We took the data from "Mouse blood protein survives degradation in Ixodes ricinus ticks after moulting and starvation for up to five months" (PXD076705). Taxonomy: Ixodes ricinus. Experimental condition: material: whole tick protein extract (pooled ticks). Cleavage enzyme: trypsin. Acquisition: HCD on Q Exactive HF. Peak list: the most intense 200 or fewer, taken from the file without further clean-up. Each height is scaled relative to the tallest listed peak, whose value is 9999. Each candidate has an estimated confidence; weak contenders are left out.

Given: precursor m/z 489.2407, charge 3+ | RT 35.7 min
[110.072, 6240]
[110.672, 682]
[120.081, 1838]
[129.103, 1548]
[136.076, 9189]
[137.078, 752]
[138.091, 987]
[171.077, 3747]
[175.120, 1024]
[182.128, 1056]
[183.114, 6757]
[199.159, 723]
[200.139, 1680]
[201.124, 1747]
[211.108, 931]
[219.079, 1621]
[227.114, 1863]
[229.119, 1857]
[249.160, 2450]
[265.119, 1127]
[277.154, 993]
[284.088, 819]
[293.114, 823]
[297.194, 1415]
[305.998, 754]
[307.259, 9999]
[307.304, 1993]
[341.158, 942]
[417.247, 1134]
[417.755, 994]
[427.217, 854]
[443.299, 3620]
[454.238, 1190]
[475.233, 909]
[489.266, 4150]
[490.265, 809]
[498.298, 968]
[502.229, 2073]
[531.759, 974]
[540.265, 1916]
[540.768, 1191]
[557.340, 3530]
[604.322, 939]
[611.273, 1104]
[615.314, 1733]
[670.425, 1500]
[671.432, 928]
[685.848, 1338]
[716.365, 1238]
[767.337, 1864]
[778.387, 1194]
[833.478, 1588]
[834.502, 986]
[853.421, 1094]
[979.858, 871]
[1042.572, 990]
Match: LDGTPEHYVINHA
Confidence: 0.99
Close rivals: none
Formula: C65H96N18O21; Intensity explained: 31%; Backbone bonds with an ion: 8 of 12; Observed mass: 1464.700 Da; Specificity: one end was not made by the enzyme
Marked peaks: 227.11 = y2; 341.16 = y3; 454.24 = y4; 277.15 = y5(2+); 716.37 = y6; 853.42 = y7; 427.22 = y7(2+); 540.27 = y9(2+); 229.12 = b2; 531.76 = y9-NH3(2+); 211.11 = b2-H2O; 201.12 = a2; 490.27 = int YVIN; 110.07 = H immonium; 136.08 = Y immonium; 137.08 = Y immonium+i; 540.77 = y9(2+)+i